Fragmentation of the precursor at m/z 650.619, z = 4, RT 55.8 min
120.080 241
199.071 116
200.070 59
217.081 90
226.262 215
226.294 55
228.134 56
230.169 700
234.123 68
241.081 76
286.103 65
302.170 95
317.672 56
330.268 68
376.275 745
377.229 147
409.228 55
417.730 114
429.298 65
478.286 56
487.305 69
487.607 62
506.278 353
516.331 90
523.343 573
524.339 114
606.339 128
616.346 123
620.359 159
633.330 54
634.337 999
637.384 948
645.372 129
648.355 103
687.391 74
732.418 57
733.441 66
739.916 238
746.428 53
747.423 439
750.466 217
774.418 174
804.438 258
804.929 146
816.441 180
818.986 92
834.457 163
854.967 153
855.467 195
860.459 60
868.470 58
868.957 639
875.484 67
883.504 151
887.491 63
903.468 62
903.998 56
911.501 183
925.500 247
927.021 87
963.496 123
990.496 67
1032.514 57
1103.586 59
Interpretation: [TMT6plex]-FEQLSESAK[TMT6plex]EELINFK[TMT6plex] (confident, 99%)
Calculated mass: 2598.4514 Da | Explained intensity: 76% | Species: Homo sapiens
Fragment annotation: 120.080 -> immonium F, 199.071 -> internal-SE-H2O, 217.081 -> internal-SE, 228.134 -> internal-IN, 230.169 -> intact tag, 376.275 -> y1, 429.298 -> internal-AK[TMT6plex], 478.286 -> a2, 487.305 -> internal-K[TMT6plex]E, 506.278 -> b2, 516.331 -> internal-SAK[TMT6plex], 523.343 -> y2, 606.339 -> a3, 616.346 -> internal-K[TMT6plex]EE, 620.359 -> y3-NH3, 634.337 -> b3, 637.384 -> y3, 645.372 -> internal-ESAK[TMT6plex], 687.391 -> internal-AK[TMT6plex]EE, 733.441 -> y4-NH3, 739.916 -> b9++, 747.423 -> b4, 750.466 -> y4, 804.438 -> b10++, 816.441 -> b5-H2O, 818.986 -> y10++, 834.457 -> b5, 868.957 -> b11++, 883.504 -> y11++, 925.500 -> b12++, 927.021 -> y12++, 963.496 -> b6, 1032.514 -> b7-H2O, 1103.586 -> b15-H2O++

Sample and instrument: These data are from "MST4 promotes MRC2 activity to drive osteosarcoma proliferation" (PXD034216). Source organism: Homo sapiens. Proteins were proteolysed with trypsin. Which instrument and fragmentation? Orbitrap Fusion and HCD.